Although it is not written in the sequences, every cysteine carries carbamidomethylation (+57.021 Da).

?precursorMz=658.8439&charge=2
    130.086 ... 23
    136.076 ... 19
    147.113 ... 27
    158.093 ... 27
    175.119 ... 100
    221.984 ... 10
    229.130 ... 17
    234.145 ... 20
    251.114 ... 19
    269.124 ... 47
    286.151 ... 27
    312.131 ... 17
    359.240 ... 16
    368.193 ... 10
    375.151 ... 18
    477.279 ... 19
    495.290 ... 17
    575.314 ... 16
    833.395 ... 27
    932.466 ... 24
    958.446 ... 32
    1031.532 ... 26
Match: ERVVEESELAR, probability 99%
Chemical formula: C54H93N17O21
Error: +0.0 ppm
Share of listed intensity explained: 66%
Taxon: Equus caballus
Measured neutral mass: 1315.673 Da
Order not shown by the fragments: E1-R2, S7-E8, L9-A10
Peak identities:
mz,ion
175.119,y1
359.240,y3
575.314,y5
833.395,y7
932.466,y8
1031.532,y9
286.151,b2
958.446,b8
158.093,y1-17
229.130,y2-17
269.124,b2-17
368.193,b3-17

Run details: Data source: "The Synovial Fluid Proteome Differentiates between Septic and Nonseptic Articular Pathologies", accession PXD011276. Sampled organism(s): Equus caballus. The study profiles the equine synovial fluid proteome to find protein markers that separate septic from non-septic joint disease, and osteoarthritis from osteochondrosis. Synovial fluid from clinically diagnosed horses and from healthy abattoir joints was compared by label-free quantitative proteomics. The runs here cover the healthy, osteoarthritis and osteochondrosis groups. Conditions of this sample: material: synovial fluid; health: healthy; collection: post mortem, abattoir; extract: ProteoMiner low-abundance protein enrichment, on-bead tryptic digest. Digestion enzyme: trypsin. For these measurements the instrument was Q Exactive.